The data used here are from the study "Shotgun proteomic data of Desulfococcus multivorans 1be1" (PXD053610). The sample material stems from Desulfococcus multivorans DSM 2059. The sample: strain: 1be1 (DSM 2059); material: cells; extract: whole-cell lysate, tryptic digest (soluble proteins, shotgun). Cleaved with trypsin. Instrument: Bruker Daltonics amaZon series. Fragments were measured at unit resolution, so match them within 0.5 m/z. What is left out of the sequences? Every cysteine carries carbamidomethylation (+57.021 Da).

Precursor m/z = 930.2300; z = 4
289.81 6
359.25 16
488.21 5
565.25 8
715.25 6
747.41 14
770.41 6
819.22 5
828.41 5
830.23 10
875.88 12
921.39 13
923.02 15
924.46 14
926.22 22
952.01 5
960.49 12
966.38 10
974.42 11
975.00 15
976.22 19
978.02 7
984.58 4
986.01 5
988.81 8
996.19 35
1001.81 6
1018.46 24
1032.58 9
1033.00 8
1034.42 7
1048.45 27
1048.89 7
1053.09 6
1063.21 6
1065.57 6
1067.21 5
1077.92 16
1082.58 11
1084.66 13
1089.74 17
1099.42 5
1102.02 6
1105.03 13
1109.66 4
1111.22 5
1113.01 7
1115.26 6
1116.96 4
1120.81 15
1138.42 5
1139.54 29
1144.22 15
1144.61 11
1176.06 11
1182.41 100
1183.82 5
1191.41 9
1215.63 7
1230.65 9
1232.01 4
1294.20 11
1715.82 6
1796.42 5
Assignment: DGHELMPWVVETVQEVVDDVPLVLDTSNIEAIR
How sure: high
Modified residues: none
Calculated monoisotopic mass: 3716.8607 Da
Precursor mass error: +8.1 ppm
Matched intensity: 39%
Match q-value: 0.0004
Protein match: Dihydropteroate synthase DHPS (dsmv_0562, S7TF77)
Position in protein: 67-99
Observed mass: 3716.891 Da
Residues the ladder does not order: D1-W8, V10-V13, Q14-E15, P21-L22, D25-S27, N28-I29, I32-R33
Peak identities:
- y31^3 or b32^3, 1182.41
- b20^2, 1139.54
- y9, 1018.46
- y3, 359.25
- b17^2, 975.00
- b13^2, 747.41
- b15^2, 875.88
- b23^2, 1294.20
- b8, 966.38
- y11, 1230.65
- b18^2, 1032.58
- y20^2, 1113.01
- y14^2, 770.41
- b31^2, 1715.82
- b9, 1065.57
- y6, 715.25
- y4, 488.21
- y18^2, 984.58